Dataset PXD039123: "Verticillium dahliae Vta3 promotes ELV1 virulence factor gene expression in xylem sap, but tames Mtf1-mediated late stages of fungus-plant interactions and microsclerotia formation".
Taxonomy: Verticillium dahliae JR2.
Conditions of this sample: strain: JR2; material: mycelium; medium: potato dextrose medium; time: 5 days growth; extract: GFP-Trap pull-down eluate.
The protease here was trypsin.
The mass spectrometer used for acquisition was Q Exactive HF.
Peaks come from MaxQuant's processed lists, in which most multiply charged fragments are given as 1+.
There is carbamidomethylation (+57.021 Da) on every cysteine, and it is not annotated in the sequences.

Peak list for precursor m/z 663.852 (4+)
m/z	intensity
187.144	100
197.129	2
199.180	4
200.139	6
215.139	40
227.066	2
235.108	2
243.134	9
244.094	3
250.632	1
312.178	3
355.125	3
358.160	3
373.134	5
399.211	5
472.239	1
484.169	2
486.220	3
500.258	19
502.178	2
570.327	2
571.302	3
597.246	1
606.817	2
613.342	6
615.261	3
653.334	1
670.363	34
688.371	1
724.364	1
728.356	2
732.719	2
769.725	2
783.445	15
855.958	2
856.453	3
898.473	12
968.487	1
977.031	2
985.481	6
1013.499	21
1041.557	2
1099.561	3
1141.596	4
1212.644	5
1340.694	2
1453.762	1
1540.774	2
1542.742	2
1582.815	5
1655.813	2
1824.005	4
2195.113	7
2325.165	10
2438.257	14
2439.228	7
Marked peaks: y2 +HR at 312.178 | y3 +S at 399.211 | y4 +T at 500.258 | y4^2 at 250.632 | y5 +I at 613.342 | y6 +G at 670.363 | y7 +I at 783.445 | y8 +D at 898.473 | y9 +D at 1013.499 | y10 +K at 1141.596 | y10^2 at 571.302 | y11 +A at 1212.644 | y11^2 at 606.817 | y12 +Q at 1340.694 | y13 +I at 1453.762 | y14 +E at 1582.815 | y15^2 +K at 855.958 | y16 +L at 1824.005 | y17^2 +E at 977.031 | y19^3 +DQ at 732.719 | y20 +E at 2325.165 | y21 +I at 2438.257 | b2 +TL at 215.139 | y6-NH3 at 653.334 | b2-H2O at 197.129 | a2 at 187.144 | internal AK at 200.139 | internal IE at 243.134 | internal DQ at 244.094 | internal EDQ-H2O at 355.125 | internal IED at 358.160 | internal EDQ at 373.134 | internal KDDI at 472.239 | internal IEDQ at 486.220 | internal EDQE at 502.178 | y15^2 iso1 at 856.453
Top hit: TLIEDQELKEIQAKDDIGITSHR (almost certain)
Modifications: none | Calculated monoisotopic mass: 2651.3766 Da | Explained intensity: 86% | Backbone bonds with an ion: 19 of 22 | Measured neutral mass: 2651.379 Da | Stretches of unproven order: T1-L2, D5-Q6, H22-R23